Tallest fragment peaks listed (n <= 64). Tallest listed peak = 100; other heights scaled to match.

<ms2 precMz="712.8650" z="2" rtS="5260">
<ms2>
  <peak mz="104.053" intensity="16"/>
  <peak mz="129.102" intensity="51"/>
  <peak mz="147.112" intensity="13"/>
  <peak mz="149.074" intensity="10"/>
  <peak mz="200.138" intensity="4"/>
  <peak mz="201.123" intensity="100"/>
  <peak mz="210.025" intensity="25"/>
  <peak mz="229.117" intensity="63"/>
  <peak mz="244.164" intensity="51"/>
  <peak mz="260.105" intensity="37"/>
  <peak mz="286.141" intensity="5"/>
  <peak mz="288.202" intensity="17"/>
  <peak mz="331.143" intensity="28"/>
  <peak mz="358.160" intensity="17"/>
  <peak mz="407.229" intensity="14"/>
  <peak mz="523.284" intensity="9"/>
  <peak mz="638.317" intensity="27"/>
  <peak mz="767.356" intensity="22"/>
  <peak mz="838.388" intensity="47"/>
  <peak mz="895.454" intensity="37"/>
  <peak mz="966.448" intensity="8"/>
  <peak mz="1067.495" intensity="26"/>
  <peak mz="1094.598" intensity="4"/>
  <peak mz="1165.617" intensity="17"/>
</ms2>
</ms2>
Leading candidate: MQAAKPLYDYPK
Certainty: secure
Precursor error: -1.1 ppm
Backbone bonds with an ion: 6 of 11
Observed mass: 1423.715 Da
Residues the ladder does not order: M1-Q2, A4-K5, P6-D9
Fragment ions:
- 104.053: imm(M)
- 129.102: y1-H2O
- 147.112: y1
- 244.164: y2
- 260.105: b2
- 331.143: b3
- 407.229: y3
- 895.454: y7
- 1094.598: y9
- 1165.617: y10

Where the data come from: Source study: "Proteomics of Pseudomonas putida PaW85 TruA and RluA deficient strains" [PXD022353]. The biological source of the sample is Pseudomonas putida KT2440. Experimental condition: strain: PaW85 (KT2440 isogenic); material: whole cells; genotype: truA deletion; medium: M9 glucose + casamino acids; time: mid-log phase. Digestion of the proteins employed trypsin. The mass spectrometer used for acquisition was LTQ Orbitrap XL.